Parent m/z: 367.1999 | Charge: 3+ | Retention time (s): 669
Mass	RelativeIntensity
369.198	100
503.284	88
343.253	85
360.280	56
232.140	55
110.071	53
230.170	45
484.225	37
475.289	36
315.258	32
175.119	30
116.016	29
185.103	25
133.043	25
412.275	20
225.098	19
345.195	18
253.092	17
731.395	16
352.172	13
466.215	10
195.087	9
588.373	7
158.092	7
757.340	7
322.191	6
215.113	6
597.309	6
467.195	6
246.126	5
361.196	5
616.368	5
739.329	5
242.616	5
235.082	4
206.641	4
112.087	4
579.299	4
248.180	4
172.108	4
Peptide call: [TMT6plex]-LC[Carbamidomethyl]IDHGR [99%]
Mods: a TMT 6/10/11-plex tag on the N-terminus and carbamidomethylation on C2 | Elemental formula: C43[13C]4H79N14[15N]O13S | Calculated mass: 1098.5807 Da | Error: -2.6 ppm | Intensity explained: 83% | Bonds covered: 6 of 6 | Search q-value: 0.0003 | Species: Chaetomium thermophilum | Measured neutral mass: 1098.578 Da | Stretches of unproven order: none
Ion assignments: 175.119: y1, 232.140: y2, 369.198: y3, 185.103: y3(2+), 484.225: y4, 242.616: y4(2+), 597.309: y5, 757.340: y6, 343.253: b1, 503.284: b2, 616.368: b3, 731.395: b4, 158.092: y1-NH3, 215.113: y2-NH3, 352.172: y3-NH3, 466.215: y4-H2O, 467.195: y4-NH3, 579.299: y5-H2O, 739.329: y6-H2O, 315.258: a1, 475.289: a2, 588.373: a3, 361.196: p-H2O(3+), 195.087: int HG, 225.098: int DH-CO, 253.092: int DH, 110.071: imm(H), 112.087: imm(R-NH3), 133.043: imm(C(cam)), 230.170: cleaved tag

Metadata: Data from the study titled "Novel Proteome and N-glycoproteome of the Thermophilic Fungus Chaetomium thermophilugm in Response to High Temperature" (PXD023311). The sample was sourced from Thermochaetoides thermophila. Conditions of this sample: strain: CGMCC 3.17990; material: mycelium; medium: CCM medium; time: 3 days growth; temperature: 30, 50 and 55 °C mixed in one TMT set; fraction: 7. The protease used was trypsin. The measurements used Q Exactive Plus as the mass spectrometer and HCD for fragmentation.